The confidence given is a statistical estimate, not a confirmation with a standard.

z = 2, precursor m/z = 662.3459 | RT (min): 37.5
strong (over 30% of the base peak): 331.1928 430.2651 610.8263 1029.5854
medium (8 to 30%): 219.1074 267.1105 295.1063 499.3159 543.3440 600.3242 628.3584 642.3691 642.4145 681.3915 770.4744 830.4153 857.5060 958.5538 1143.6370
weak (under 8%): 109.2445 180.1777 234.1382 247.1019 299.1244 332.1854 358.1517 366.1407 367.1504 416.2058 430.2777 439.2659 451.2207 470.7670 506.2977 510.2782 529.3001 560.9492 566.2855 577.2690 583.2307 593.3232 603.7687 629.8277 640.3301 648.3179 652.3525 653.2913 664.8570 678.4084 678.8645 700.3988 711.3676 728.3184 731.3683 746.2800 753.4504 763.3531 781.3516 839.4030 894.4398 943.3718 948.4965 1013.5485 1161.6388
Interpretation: YMATSQVLVPSK
Conf.: 99%
Modifications: none
Mass error: -9.9 ppm
Residues the ladder does not order: Y1-M2, P10-K12
Ion assignments: 295.1063: b2, 331.1928: y3, 430.2651: y4, 506.2977: y10-H2O²⁺, 543.3440: y5, 642.4145: y6, 753.4504: y7-NH3, 770.4744: y7, 781.3516: b7, 857.5060: y8, 894.4398: b8, 958.5538: y9, 1029.5854: y10

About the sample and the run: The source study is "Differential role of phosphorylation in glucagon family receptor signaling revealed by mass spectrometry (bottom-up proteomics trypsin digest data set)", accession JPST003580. Species of origin: Homo sapiens. The study asks which C-terminal tail residues of glucagon-family class B1 GPCRs (GCGR, GIPR, GLP-1R) become phosphorylated after agonist stimulation. In this bottom-up dataset, HEK293-derived cells transiently expressing FLAG-tagged GCGR or GIPR were stimulated for 10 min with 1 µM native peptide agonist or DMSO vehicle. In a further GCGR experiment, cells were treated with a biotinylated agonist or antagonist and the receptor was enriched on streptavidin. Receptors were immunoprecipitated or enriched and digested with trypsin for phosphopeptide quantification. The sample: strain: FreeStyle 293-F; material: cells; treatment: vehicle (DMSO); time: 10 min. Enzyme used for proteolysis: trypsin.